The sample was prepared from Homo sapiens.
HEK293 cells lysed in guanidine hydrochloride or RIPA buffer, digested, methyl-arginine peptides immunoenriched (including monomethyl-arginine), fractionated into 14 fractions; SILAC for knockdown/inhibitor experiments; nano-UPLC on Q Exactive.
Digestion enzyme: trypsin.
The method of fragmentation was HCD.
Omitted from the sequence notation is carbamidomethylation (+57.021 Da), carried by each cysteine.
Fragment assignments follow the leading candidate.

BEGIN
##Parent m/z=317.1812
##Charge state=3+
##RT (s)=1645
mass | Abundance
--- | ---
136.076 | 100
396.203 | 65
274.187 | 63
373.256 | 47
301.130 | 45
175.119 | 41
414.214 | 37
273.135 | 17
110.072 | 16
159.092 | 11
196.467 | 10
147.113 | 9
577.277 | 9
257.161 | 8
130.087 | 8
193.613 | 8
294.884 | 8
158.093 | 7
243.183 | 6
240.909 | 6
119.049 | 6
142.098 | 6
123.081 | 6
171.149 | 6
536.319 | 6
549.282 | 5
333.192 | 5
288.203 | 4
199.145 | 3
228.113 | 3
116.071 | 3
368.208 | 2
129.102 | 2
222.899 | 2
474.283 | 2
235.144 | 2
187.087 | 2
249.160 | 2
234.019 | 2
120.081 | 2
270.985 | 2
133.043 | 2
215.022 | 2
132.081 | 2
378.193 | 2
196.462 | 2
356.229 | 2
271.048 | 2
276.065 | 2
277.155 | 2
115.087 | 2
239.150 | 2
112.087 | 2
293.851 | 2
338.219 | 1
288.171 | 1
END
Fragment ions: {"175.119": "y1 +R", "274.187": "y2 +V", "373.256": "y3 +V", "536.319": "y4 +Y", "301.130": "b2 +HY", "414.214": "b3 +I", "577.277": "b4 +Y", "158.093": "y1-NH3", "257.161": "y2-NH3", "356.229": "y3-NH3", "396.203": "b3-H2O", "273.135": "a2", "549.282": "a4", "171.149": "internal VV-CO", "199.145": "internal VV", "249.160": "internal YI-CO", "277.155": "internal YI", "110.072": "Imm-H", "112.087": "Imm-R-NH3", "136.076": "Imm-Y"}
Suggested sequence: HYIYVVR
Match confidence: very high, 98%
Other candidates: none in contention
Modifications: none; Chemical formula: C46H68N12O10; Mass error: +3.8 ppm; Bonds covered: 5 of 6; From protein: Phosphatidylinositol 4-phosphate 3-kinase C2 domain-containing subunit alpha (PIK3C2A, O00443); Position in protein: 1441-1447; Taxon: Homo sapiens; Precursor neutral mass: 948.522 Da; Residues the ladder does not order: H1-Y2